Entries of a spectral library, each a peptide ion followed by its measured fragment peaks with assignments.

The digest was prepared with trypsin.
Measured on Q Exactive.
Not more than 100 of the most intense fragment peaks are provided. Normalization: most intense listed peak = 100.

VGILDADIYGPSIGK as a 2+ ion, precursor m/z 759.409
{"mz": 86.096, "int": 13} <imm. L/I>
{"mz": 120.077, "int": 15}
{"mz": 127.087, "int": 11}
{"mz": 136.077, "int": 14}
{"mz": 137.065, "int": 13}
{"mz": 143.117, "int": 19}
{"mz": 145.053, "int": 12}
{"mz": 155.077, "int": 16}
{"mz": 170.150, "int": 10}
{"mz": 185.168, "int": 14}
{"mz": 187.108, "int": 27} <y2-NH3>
{"mz": 203.125, "int": 14}
{"mz": 204.069, "int": 10}
{"mz": 211.143, "int": 11}
{"mz": 213.157, "int": 17}
{"mz": 219.145, "int": 9}
{"mz": 224.105, "int": 15}
{"mz": 226.121, "int": 11}
{"mz": 229.117, "int": 55}
{"mz": 242.113, "int": 10} <internal-GPS>
{"mz": 242.146, "int": 10}
{"mz": 242.183, "int": 45} <a3>
{"mz": 244.094, "int": 14}
{"mz": 244.130, "int": 14}
{"mz": 246.155, "int": 9}
{"mz": 254.150, "int": 9}
{"mz": 257.085, "int": 11}
{"mz": 267.055, "int": 12}
{"mz": 270.177, "int": 73} <b3>
{"mz": 271.120, "int": 11}
{"mz": 272.161, "int": 12}
{"mz": 277.985, "int": 12}
{"mz": 286.199, "int": 12}
{"mz": 300.148, "int": 19}
{"mz": 301.109, "int": 12}
{"mz": 302.095, "int": 25} <internal-DAD>
{"mz": 309.223, "int": 14}
{"mz": 317.210, "int": 14}
{"mz": 323.134, "int": 13}
{"mz": 339.183, "int": 10}
{"mz": 343.160, "int": 15}
{"mz": 343.221, "int": 12}
{"mz": 348.192, "int": 12}
{"mz": 353.087, "int": 9}
{"mz": 355.189, "int": 26}
{"mz": 357.176, "int": 10}
{"mz": 368.220, "int": 9}
{"mz": 381.202, "int": 9}
{"mz": 385.198, "int": 14}
{"mz": 387.147, "int": 13}
{"mz": 389.164, "int": 11}
{"mz": 392.187, "int": 15}
{"mz": 399.225, "int": 11}
{"mz": 399.773, "int": 38}
{"mz": 403.158, "int": 12}
{"mz": 413.240, "int": 12}
{"mz": 414.123, "int": 9}
{"mz": 415.176, "int": 19} <internal-LDAD>
{"mz": 424.148, "int": 11}
{"mz": 427.185, "int": 14}
{"mz": 441.193, "int": 9}
{"mz": 456.241, "int": 10}
{"mz": 472.240, "int": 9}
{"mz": 479.230, "int": 19}
{"mz": 483.283, "int": 10} <y5-H2O>
{"mz": 489.276, "int": 11}
{"mz": 490.262, "int": 9}
{"mz": 498.278, "int": 10}
{"mz": 500.267, "int": 12}
{"mz": 501.298, "int": 57} <y5>
{"mz": 506.233, "int": 17}
{"mz": 510.248, "int": 15}
{"mz": 521.193, "int": 11}
{"mz": 528.264, "int": 9}
{"mz": 529.238, "int": 10}
{"mz": 550.239, "int": 12}
{"mz": 550.755, "int": 11}
{"mz": 558.320, "int": 84} <y6>
{"mz": 631.121, "int": 9}
{"mz": 635.260, "int": 24}
{"mz": 663.822, "int": 11}
{"mz": 684.351, "int": 9} <b7>
{"mz": 700.371, "int": 9}
{"mz": 717.318, "int": 13}
{"mz": 721.382, "int": 100} <y7>
{"mz": 730.409, "int": 19}
{"mz": 774.442, "int": 9}
{"mz": 786.365, "int": 12}
{"mz": 796.253, "int": 10}
{"mz": 801.348, "int": 9}
{"mz": 834.464, "int": 21} <y8>
{"mz": 844.466, "int": 12}
{"mz": 916.420, "int": 10}
{"mz": 933.447, "int": 9}
{"mz": 949.483, "int": 14} <y9>
{"mz": 966.405, "int": 12}
{"mz": 1020.527, "int": 29} <y10>
{"mz": 1136.578, "int": 12}
{"mz": 1201.806, "int": 9}
{"mz": 1248.639, "int": 12} <y12>
Assignment confidence: 0.99

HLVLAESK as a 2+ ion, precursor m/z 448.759
{"mz": 84.043, "int": 4} <imm. E-H2O>
{"mz": 84.080, "int": 7} <imm. K-NH3>
{"mz": 86.096, "int": 8} <imm. L/I>
{"mz": 110.070, "int": 44} <imm. H>
{"mz": 120.079, "int": 8}
{"mz": 125.106, "int": 6}
{"mz": 129.101, "int": 22} <y1-H2O>
{"mz": 130.083, "int": 11}
{"mz": 136.074, "int": 13}
{"mz": 139.048, "int": 4}
{"mz": 143.075, "int": 4}
{"mz": 147.113, "int": 14} <y1>
{"mz": 166.060, "int": 5}
{"mz": 175.115, "int": 13}
{"mz": 178.132, "int": 10}
{"mz": 182.084, "int": 4}
{"mz": 183.111, "int": 4}
{"mz": 185.118, "int": 10}
{"mz": 185.164, "int": 22} <internal-LV-CO>
{"mz": 189.083, "int": 5}
{"mz": 191.081, "int": 8}
{"mz": 197.101, "int": 4}
{"mz": 197.128, "int": 8}
{"mz": 199.069, "int": 4}
{"mz": 201.082, "int": 6}
{"mz": 201.120, "int": 4}
{"mz": 206.127, "int": 11}
{"mz": 207.076, "int": 5}
{"mz": 209.092, "int": 7}
{"mz": 213.138, "int": 4}
{"mz": 213.159, "int": 26} <internal-LV>
{"mz": 216.130, "int": 19} <y2-H2O>
{"mz": 220.143, "int": 4}
{"mz": 221.062, "int": 4}
{"mz": 223.154, "int": 100} <a2>
{"mz": 225.099, "int": 6}
{"mz": 226.080, "int": 3}
{"mz": 232.099, "int": 4}
{"mz": 234.142, "int": 58} <y2>
{"mz": 238.078, "int": 5}
{"mz": 239.095, "int": 6}
{"mz": 244.124, "int": 7}
{"mz": 244.161, "int": 8}
{"mz": 251.149, "int": 71} <b2>
{"mz": 255.619, "int": 4}
{"mz": 258.159, "int": 8}
{"mz": 261.124, "int": 4}
{"mz": 266.104, "int": 8}
{"mz": 270.117, "int": 4}
{"mz": 286.144, "int": 6}
{"mz": 314.164, "int": 6}
{"mz": 322.183, "int": 7}
{"mz": 326.232, "int": 8}
{"mz": 332.204, "int": 20} <b3-H2O>
{"mz": 345.175, "int": 14} <y3-H2O>
{"mz": 348.141, "int": 4}
{"mz": 350.211, "int": 19}
{"mz": 353.976, "int": 4}
{"mz": 363.182, "int": 11} <y3>
{"mz": 368.211, "int": 4}
{"mz": 375.584, "int": 4}
{"mz": 381.195, "int": 4}
{"mz": 399.137, "int": 5}
{"mz": 412.169, "int": 4}
{"mz": 413.202, "int": 6}
{"mz": 414.145, "int": 6}
{"mz": 428.204, "int": 5}
{"mz": 433.130, "int": 8}
{"mz": 434.224, "int": 6} <y4>
{"mz": 441.676, "int": 4}
{"mz": 446.252, "int": 4}
{"mz": 454.183, "int": 4}
{"mz": 461.146, "int": 7}
{"mz": 463.301, "int": 11} <b4>
{"mz": 480.257, "int": 5}
{"mz": 489.304, "int": 4}
{"mz": 497.239, "int": 4}
{"mz": 498.317, "int": 4}
{"mz": 500.272, "int": 4}
{"mz": 502.238, "int": 4}
{"mz": 504.177, "int": 9}
{"mz": 520.248, "int": 6}
{"mz": 524.265, "int": 5}
{"mz": 534.342, "int": 6} <b5>
{"mz": 541.346, "int": 4}
{"mz": 542.265, "int": 4}
{"mz": 547.305, "int": 21} <y5>
{"mz": 565.347, "int": 4}
{"mz": 576.284, "int": 6}
{"mz": 586.288, "int": 6}
{"mz": 619.285, "int": 6}
{"mz": 646.375, "int": 13} <y6>
{"mz": 663.379, "int": 4} <b6>
{"mz": 689.505, "int": 4}
{"mz": 704.345, "int": 6}
{"mz": 726.387, "int": 3}
{"mz": 750.424, "int": 4} <b7>
{"mz": 759.454, "int": 5} <y7>
{"mz": 824.456, "int": 8}
{"mz": 896.508, "int": 6}
Assignment confidence: 0.99